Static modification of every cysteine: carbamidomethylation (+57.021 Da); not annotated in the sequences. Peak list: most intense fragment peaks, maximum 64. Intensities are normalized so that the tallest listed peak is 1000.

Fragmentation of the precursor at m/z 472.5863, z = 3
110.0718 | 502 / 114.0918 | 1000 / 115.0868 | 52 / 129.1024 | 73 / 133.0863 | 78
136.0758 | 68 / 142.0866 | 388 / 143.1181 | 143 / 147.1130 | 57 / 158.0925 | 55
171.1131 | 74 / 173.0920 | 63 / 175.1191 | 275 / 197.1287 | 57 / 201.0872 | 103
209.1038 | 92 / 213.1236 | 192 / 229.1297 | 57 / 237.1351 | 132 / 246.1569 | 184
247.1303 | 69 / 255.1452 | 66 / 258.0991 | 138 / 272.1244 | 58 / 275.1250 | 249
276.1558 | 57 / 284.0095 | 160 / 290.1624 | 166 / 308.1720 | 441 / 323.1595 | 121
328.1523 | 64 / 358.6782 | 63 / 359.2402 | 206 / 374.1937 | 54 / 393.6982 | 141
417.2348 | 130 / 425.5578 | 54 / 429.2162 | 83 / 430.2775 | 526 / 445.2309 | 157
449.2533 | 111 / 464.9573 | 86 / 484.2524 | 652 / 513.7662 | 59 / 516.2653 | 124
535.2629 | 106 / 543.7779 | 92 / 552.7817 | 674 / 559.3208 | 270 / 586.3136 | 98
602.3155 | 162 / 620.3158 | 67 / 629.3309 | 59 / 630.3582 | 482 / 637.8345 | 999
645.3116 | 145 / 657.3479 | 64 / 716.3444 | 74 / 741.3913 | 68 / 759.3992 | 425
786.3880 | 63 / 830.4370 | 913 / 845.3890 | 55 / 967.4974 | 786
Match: [Acetyl]-VAVHHAEAEALAR (0.99)
Modified residues: acetylation on the N-terminus; Elemental formula: C61H98N20O19; Theoretical neutral mass: 1414.7317 Da; Bonds covered: 12 of 12; Protein: Acyl-coenzyme A thioesterase MBLAC2 (MBLAC2, Q68D91); Protein positions: 98-110; Protein's organism: Homo sapiens
Annotation:
mz,ion
175.1191,y1
246.1569,y2
359.2402,y3
430.2775,y4
559.3208,y5
630.3582,y6
759.3992,y7
830.4370,y8
967.4974,y9
484.2524,y9++
552.7817,y10++
602.3155,y11++
637.8345,y12++
425.5578,y12+++
142.0866,b1
213.1236,b2
449.2533,b4
586.3136,b5
657.3479,b6
786.3880,b7
393.6982,b7++
429.2162,b8++
158.0925,y1-NH3
229.1297,y2-NH3
741.3913,y7-H2O
543.7779,y10-H2O++
114.0918,a1
143.1181,int. AV-CO
171.1131,int. AV
173.0920,int. AE-CO
201.0872,int. AE
209.1038,int. HA
237.1351,int. VH
247.1303,int. HH-CO
272.1244,int. AEA
275.1250,int. HH
308.1720,int. AVH
374.1937,int. VHH
445.2309,int. AVHH
110.0718,immonium H

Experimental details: The biological material was derived from Homo sapiens. For digestion, trypsin was used. Fragmentation method: HCD.